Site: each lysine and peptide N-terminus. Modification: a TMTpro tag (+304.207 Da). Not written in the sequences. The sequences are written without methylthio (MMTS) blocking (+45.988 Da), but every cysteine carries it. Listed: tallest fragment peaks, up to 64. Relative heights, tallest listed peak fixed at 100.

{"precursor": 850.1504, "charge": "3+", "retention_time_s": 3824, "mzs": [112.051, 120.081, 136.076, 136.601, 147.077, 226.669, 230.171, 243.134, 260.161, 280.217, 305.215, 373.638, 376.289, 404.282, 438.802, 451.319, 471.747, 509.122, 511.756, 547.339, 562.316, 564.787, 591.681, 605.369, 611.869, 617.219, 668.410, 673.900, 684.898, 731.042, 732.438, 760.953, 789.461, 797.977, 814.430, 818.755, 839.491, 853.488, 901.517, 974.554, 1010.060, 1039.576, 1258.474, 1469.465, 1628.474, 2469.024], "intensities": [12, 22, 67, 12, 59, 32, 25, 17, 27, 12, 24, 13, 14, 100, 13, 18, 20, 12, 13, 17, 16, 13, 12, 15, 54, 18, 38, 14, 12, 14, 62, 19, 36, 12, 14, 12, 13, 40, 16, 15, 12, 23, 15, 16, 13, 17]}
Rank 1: KLEDQLQGGQLEEVILQ
Chance of being right: 0.99
Mods: only the fixed ones
Calculated monoisotopic mass: 2547.4405 Da
Mass error: -4.4 ppm
Share of listed intensity explained: 38%
Bonds covered: 9 of 16
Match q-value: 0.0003
Species: Homo sapiens
Precursor neutral mass: 2547.429 Da
Ion assignments:
| m/z | ion |
|---|---|
| 147.077 | y1 |
| 260.161 | y2 |
| 611.869 | b5^2+ |
| 668.410 | b6^2+ |
| 732.438 | b7^2+ |
| 760.953 | b8^2+ |
| 789.461 | b9^2+ |
| 853.488 | b10^2+ |
| 974.554 | b12^2+ |
| 243.134 | y2-17 |
| 901.517 | b11-17^2+ |
| 305.215 | whole tag |

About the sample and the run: The sample originates from Homo sapiens. Digested with trypsin. The measurements used Orbitrap Exploris 480 as the mass spectrometer and HCD for fragmentation.